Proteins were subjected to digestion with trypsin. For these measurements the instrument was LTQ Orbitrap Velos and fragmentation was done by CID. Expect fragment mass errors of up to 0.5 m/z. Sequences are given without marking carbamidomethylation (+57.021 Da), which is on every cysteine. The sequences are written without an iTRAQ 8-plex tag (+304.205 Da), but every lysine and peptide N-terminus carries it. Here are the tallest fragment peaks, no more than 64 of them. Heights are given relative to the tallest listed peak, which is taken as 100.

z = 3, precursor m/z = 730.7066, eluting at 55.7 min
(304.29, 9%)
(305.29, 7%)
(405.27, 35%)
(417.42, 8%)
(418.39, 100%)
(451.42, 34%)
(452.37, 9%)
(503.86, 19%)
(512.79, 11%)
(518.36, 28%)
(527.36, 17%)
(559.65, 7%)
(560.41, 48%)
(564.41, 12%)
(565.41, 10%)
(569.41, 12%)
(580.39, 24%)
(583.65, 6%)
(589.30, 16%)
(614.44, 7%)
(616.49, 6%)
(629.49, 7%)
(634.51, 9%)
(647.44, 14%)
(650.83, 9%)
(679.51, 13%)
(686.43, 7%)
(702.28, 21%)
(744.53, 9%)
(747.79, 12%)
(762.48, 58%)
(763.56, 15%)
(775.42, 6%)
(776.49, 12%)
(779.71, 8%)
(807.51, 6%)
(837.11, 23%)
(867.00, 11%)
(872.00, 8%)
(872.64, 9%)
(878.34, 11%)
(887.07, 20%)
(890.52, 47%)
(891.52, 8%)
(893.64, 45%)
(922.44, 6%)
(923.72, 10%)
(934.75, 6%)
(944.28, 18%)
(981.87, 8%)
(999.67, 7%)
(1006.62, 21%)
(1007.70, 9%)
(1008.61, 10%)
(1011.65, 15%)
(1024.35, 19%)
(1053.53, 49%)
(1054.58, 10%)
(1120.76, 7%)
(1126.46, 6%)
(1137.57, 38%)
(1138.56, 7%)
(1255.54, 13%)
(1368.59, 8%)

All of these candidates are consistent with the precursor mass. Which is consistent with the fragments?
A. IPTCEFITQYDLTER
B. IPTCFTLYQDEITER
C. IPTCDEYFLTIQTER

Answer B: IPTCFTLYQDEITER. For the b and y ions, the match counts are 10 for A, 17 for B and 10 for C.

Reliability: 99%
Marked peaks: b1 418.39 | y6 762.48 | y8 1053.53 | b7-H2O(2+) 560.41 | y7 890.52 | b12(2+) 893.64 | b7 1137.57 | y3 405.27 | y4 518.36 | b11(2+) 837.11 | b6-H2O 1006.62 | y14(2+) 887.07 | b13(2+) 944.28 | y8(2+) 527.36 | y6 13C 763.56 | y5 647.44 | b7(2+) 569.41 | b4 776.49 | b6(2+) 512.79 | y8 13C 1054.58 | b14(2+) 1008.61 | b8(2+) 650.83 | y2 304.29 | y10(2+) 634.51 | b6-H2O 13C 1007.70 | y7 13C 891.52 | y5-H2O 629.49 | b14-H2O(2+) 999.67 | b7 13C 1138.56 | b3 616.49